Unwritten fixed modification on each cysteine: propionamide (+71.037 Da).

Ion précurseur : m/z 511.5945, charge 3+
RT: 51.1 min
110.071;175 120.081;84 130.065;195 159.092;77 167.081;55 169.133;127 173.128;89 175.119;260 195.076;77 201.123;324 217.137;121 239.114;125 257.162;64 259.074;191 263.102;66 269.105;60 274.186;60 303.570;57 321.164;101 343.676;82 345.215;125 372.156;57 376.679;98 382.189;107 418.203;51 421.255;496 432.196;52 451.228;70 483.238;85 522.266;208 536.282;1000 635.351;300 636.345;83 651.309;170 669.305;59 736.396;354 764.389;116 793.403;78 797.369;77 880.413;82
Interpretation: LMHTWQTVDFVR (99%)
PTMs: none; Chemical formula: C70H105N19O18S; Mass error: +0.7 ppm; Cleavages seen: 9 of 11; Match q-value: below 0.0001; From protein: Inositol oxygenase (MIOX, A7MBE4); Protein positions: 46-57; Order taken from the database: L1-H3
Identified fragments: {"y1": 175.119, "y2": 274.186, "y3": 421.255, "y4": 536.282, "y5": 635.351, "y6": 736.396, "b3": 382.189, "b4": 483.238, "b5": 669.305, "b6": 797.369, "y2-NH3": 257.162, "b5-H2O": 651.309, "b7-H2O": 880.413, "a2": 217.137, "internal TV-CO": 173.128, "internal TV": 201.123, "internal HT": 239.114, "internal DF": 263.102, "internal MH": 269.105, "H immonium": 110.071, "F immonium": 120.081, "W immonium": 159.092}

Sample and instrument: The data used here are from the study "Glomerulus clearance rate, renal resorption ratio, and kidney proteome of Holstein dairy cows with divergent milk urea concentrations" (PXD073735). Source species: Bos taurus. Sample details: strain: German Holstein; material: kidney cortex and medulla; medium: total mixed ration, 15% crude protein. Digestion of the proteins employed trypsin. The mass spectrometer was Q Exactive HF.